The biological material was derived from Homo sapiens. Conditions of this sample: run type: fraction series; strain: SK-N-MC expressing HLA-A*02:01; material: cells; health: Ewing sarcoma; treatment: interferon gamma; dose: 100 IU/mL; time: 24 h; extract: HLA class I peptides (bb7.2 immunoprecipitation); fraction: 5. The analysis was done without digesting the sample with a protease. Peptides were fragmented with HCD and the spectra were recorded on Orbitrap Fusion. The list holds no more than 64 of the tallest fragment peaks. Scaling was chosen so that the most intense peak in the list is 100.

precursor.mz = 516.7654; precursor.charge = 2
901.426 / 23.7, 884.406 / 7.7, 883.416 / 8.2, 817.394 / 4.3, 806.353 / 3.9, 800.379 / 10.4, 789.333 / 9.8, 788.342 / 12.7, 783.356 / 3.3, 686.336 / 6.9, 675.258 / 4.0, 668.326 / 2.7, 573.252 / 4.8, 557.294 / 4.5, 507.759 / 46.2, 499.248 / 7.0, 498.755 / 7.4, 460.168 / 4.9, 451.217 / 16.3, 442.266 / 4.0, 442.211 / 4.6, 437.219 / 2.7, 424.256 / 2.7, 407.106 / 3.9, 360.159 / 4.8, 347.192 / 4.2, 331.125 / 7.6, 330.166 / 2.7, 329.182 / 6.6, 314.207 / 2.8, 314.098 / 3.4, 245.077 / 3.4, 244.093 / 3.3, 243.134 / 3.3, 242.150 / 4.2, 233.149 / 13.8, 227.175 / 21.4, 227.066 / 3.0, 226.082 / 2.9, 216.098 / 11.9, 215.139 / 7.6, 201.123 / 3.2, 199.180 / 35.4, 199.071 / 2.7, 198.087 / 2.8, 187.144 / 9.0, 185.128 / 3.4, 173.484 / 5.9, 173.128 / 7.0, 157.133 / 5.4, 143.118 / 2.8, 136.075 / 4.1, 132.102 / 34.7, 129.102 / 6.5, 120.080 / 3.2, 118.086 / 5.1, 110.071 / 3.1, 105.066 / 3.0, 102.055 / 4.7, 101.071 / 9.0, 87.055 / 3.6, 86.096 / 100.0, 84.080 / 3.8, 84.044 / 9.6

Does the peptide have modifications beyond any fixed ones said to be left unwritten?
Negative.

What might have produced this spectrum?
{"LLSQDENTL": "confident"}

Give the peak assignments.
84.044 imm. E-H2O
86.096 imm. L/I
87.055 imm. N
101.071 imm. Q
102.055 imm. E
132.102 y1
173.128 int(LS-CO)
198.087 int(SQ-H2O)
199.180 a2
201.123 int(LS)
215.139 y2-H2O
216.098 int(SQ)
227.066 int(DE-H2O)
227.175 b2
233.149 y2
244.093 int(QD)
245.077 int(DE)
314.207 b3
329.182 y3-H2O
330.166 y3-NH3
331.125 int(SQD)
347.192 y3
424.256 b4-H2O
442.266 b4
460.168 int(SQDE)
507.759 p-H2O^2+
557.294 b5
573.252 y5-H2O
668.326 b6-H2O
686.336 b6
783.356 b7-NH3
788.342 y7-H2O
789.333 y7-NH3
800.379 b7
806.353 y7
883.416 b8-H2O
884.406 b8-NH3
901.426 b8

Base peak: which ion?
m/z 86.096: imm. L/I, the immonium ion of leucine or isoleucine.